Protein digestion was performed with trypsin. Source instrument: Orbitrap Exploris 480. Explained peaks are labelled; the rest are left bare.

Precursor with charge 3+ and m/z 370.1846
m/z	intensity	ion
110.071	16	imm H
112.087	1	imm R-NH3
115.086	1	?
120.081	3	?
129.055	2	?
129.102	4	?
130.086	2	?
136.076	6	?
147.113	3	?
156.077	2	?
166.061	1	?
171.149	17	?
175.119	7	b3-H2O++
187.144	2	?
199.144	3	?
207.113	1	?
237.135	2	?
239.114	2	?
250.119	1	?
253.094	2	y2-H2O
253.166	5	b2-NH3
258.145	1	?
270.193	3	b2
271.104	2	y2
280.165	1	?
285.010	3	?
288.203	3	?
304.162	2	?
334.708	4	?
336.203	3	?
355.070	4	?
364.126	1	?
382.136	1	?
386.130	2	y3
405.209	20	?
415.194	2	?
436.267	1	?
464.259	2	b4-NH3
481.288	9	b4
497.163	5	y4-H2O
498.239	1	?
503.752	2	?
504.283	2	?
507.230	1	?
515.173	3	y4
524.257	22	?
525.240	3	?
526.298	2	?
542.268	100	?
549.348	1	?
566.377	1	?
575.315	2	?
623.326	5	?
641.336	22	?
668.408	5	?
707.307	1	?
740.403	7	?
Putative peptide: LRPNIEDHD (high, 98%)
Mods: none | Molecular formula: C46H73N15O17 | Calculated mass: 1107.5309 Da | Share of listed intensity explained: 17% | Bonds covered: 5 of 8 | Observed mass: 1107.532 Da